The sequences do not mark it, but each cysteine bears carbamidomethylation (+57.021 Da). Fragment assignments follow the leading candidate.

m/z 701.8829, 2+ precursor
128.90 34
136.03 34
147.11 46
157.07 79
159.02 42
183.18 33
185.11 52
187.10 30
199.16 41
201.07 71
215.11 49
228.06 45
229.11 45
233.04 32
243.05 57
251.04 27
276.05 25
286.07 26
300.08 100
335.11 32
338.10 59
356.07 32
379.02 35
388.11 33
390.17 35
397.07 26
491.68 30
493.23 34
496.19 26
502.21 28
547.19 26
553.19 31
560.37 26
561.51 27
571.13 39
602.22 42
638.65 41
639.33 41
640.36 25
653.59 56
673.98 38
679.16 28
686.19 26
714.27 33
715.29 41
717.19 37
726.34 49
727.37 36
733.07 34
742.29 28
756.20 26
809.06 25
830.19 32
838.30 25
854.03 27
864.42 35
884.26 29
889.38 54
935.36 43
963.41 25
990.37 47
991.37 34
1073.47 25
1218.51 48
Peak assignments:
ion	m/z
imm. Y	136.03
y(1)	147.11
a(2)	157.07
b(2)	185.11
y(2)	276.05
b(3)	300.08
b(5)-H2O	496.19
y(4)	502.21
y(5)	639.33
y(6)	726.34
y(7)	889.38
y(8)	990.37
y(8) iso1	991.37
y(10)	1218.51
Possible peptides:
  ALDLTYSHLIEK (confidence 99%)
Calculated monoisotopic mass: 1401.7504 Da; Share of listed intensity explained: 27%; Bond coverage: 9 of 11; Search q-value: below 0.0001; Source protein: Uncharacterized protein (Tery_3104, Q10ZT7); Protein's organism: Trichodesmium erythraeum; Precursor neutral mass: 1401.751 Da; Stretches of unproven order: A1-L2

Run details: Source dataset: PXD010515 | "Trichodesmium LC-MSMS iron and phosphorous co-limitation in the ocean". The sample was taken from Trichodesmium erythraeum IMS101. Sample conditions: strain: IMS101. Enzyme: trypsin. Instrument | Orbitrap Fusion. Fragment tolerance: 0.5 m/z.